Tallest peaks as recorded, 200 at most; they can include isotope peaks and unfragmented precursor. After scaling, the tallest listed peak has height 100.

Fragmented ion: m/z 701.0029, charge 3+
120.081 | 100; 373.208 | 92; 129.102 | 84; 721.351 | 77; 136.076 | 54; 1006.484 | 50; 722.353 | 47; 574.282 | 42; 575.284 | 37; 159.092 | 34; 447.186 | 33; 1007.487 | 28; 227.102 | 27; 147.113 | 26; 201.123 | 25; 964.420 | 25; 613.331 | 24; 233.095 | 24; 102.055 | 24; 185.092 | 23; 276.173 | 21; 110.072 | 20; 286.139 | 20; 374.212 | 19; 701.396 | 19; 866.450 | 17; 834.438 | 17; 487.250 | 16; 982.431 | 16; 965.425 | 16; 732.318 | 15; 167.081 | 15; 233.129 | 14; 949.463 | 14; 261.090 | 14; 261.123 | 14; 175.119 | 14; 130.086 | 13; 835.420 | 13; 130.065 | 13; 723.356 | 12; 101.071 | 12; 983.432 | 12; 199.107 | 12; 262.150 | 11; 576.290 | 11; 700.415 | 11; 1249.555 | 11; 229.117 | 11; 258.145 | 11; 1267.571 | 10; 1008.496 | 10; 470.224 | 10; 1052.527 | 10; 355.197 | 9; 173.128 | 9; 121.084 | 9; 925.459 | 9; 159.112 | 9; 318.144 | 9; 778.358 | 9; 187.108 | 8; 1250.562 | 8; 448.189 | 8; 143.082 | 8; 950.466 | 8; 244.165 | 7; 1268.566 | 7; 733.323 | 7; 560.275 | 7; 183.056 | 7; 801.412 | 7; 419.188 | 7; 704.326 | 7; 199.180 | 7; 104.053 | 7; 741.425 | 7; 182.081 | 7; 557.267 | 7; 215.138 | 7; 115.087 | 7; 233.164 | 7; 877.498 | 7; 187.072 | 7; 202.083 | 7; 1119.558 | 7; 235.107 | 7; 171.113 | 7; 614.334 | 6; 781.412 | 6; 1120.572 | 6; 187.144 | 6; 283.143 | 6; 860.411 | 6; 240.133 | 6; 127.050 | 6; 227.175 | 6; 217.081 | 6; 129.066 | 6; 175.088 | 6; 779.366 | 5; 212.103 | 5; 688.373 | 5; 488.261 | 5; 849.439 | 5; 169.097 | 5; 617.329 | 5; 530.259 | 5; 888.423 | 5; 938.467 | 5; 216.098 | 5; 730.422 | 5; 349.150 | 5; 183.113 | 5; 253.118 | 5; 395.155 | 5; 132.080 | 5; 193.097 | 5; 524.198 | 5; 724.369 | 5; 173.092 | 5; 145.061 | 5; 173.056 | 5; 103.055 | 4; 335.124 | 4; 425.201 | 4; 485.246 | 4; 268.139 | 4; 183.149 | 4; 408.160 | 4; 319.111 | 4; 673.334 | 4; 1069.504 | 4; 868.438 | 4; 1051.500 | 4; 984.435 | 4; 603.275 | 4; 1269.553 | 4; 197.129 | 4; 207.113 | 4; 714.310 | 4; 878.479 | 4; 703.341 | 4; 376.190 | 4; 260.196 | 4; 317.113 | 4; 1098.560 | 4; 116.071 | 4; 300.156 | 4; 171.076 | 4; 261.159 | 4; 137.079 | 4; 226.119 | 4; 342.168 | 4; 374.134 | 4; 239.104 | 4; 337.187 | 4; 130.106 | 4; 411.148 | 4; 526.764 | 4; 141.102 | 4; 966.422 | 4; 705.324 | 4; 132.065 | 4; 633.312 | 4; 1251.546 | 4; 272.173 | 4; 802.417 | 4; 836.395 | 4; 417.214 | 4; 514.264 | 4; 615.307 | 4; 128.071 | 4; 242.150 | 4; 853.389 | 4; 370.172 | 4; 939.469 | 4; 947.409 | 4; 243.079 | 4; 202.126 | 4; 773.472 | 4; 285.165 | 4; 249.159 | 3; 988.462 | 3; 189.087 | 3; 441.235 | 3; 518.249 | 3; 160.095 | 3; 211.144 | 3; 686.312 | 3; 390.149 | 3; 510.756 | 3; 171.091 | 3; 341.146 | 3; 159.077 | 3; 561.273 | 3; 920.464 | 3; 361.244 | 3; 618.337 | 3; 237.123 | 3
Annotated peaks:
ion	m/z
immonium F	120.081
y3	373.208
y1-18	129.102
y6	721.351
immonium Y	136.076
y9	1006.484
y6 isotope	722.353
y5	574.282
internal-PYGE	447.186
y9 isotope	1007.487
internal-PE	227.102
y1	147.113
internal-DI-28	201.123
b8-18	964.420
a2	233.095
a1	102.055
internal-FK	276.173
internal-IGD	286.139
y3 isotope	374.212
y7	834.438
y4	487.250
b8	982.431
b8-18 isotope	965.425
internal-PY-28	233.129
y8	949.463
b2	261.090
internal-PY	261.123
y1-17	130.086
y6 2nd isotope	723.356
b8 isotope	983.432
internal-PE-28	199.107
b11-18	1249.555
internal-DI	229.117
y2-18	258.145
b11	1267.571
y9 2nd isotope	1008.496
y4-17	470.224
y3-18	355.197
immonium F isotope	121.084
internal-PYG	318.144
b6-18	778.358
y3^2+	187.108
b11-18 isotope	1250.562
internal-PYGE isotope	448.189
y8 isotope	950.466
b11 isotope	1268.566
y6-17	704.326
immonium M	104.053
internal-IF-28	233.164
internal-GE	187.072
internal-SN	202.083
y10	1119.558
internal-FS	235.107
internal-IG	171.113
b6-18 isotope	779.366
internal-NP	212.103
internal-FSN	349.150
internal-GD-28	145.061
internal-GD	173.056
b3	408.160
b8 2nd isotope	984.435
internal-FS-28	207.113
y6-18	703.341
internal-GEI	300.156
internal-IF	261.159
immonium Y isotope	137.079
y1-18 isotope	130.106
b8-18 2nd isotope	966.422
y6-17 isotope	705.324
b5	633.312
b7	853.389
b2-18	243.079
internal-DI-28 isotope	202.126
b3-18	390.149
internal-NPE	341.146
internal-GE-28	159.077
Candidate: EMFKPYGEIGDIFSNPEK
Confidence: 0.99
Modified residues: none
Elemental formula: C96H141N21O30S
Calculated monoisotopic mass: 2099.9874 Da
Error: -0.2 ppm
Intensity explained: 61%
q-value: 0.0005
Neutral mass: 2099.987 Da
Stretches of unproven order: E1-M2, K4-P5, Y6-G7, P16-E17

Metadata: Organism of origin: Drosophila melanogaster. Proteins were subjected to digestion with trypsin. Run on Q Exactive, fragmented with HCD.